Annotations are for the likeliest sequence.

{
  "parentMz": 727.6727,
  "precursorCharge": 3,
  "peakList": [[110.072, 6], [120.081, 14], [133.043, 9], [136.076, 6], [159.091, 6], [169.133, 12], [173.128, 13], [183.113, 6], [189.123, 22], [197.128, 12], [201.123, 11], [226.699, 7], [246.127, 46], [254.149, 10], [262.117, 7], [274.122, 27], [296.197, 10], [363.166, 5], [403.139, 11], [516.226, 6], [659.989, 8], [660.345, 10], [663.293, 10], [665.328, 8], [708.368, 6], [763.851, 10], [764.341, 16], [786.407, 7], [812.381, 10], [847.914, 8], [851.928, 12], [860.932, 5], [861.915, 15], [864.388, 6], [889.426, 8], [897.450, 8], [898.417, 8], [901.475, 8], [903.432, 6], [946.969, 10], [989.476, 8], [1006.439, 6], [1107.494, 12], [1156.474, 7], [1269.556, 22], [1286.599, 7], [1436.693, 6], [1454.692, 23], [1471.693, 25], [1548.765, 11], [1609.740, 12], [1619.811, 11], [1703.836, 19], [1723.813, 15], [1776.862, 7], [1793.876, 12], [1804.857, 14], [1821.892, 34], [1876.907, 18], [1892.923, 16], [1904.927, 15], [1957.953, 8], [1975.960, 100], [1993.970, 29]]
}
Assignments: 110.072 Imm-H; 120.081 Imm-F; 133.043 Imm-C(cam); 262.117 b_2; 363.166 b_3; 403.139 y_3; 516.226 y_4; 663.293 y_5; 764.341 y_6; 864.388 b_8; 1006.439 y_8; 1107.494 y_9; 1454.692 y_13-NH3; 1471.693 y_13
Shortlist:
1. FNTFAEPGPITNQTFLC[+57.0215]SH [near certain, 99%]
Formula: C98H141N25O30S | Calculated mass: 2179.9997 Da | Error: -1.6 ppm | Matched intensity: 18% | Cleavages seen: 10 of 18 | Taxon: Homo sapiens | Specificity: one end was not made by the enzyme

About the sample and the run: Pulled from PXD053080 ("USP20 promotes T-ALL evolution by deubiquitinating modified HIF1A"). The sample was taken from Homo sapiens. Conditions of this sample: material: cell lysate immunoprecipitate; genotype: USP20-Flag overexpression; treatment: anti-Flag (USP20-Flag) pull-down. Protein digestion was performed with trypsin. Measured on Orbitrap Exploris 480. The peak lists were processed by MaxQuant, which moves fragments of known charge to their 1+ m/z.